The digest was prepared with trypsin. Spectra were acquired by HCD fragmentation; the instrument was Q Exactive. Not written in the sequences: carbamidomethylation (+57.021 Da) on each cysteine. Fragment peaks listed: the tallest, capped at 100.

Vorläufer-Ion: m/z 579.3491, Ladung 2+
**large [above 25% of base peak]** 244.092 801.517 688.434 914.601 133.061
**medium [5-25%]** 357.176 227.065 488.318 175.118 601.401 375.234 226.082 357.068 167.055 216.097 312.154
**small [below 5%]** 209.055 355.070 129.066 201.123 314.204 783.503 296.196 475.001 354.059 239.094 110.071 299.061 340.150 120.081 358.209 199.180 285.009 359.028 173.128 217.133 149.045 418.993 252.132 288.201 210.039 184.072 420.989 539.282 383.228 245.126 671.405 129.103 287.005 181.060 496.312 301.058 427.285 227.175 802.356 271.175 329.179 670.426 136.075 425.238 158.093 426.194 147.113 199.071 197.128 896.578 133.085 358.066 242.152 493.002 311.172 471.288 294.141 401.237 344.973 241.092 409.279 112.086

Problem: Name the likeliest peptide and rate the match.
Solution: {"DQILSLLSLR": "99%"}

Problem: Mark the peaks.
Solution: b2 244.092 | y7 801.517 | y6 688.434 | y8 914.601 | b3 357.176 | b2-NH3 227.065 | y4 488.318 | y1 175.118 | y5 601.401 | y3 375.234 | b2-H2O 226.082 | a2 216.097 | int. LS 201.123 | int. ILS 314.204 | y7-H2O 783.503 | int. ILS-H2O 296.196 | b3-NH3 340.150 | y3-NH3 358.209 | int. IL-CO 199.180 | int. LS-CO 173.128 | y2 288.201 | b5-H2O 539.282 | y6-NH3 671.405 | int. IL 227.175 | y2-NH3 271.175 | a3 329.179 | y6-H2O 670.426 | y1-NH3 158.093 | y4-NH3 471.288 | int. SLLS 401.237 | imm. R-NH3 112.086

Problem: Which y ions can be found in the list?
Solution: y1, y2, y3, y4, y5, y6, y7 and y8.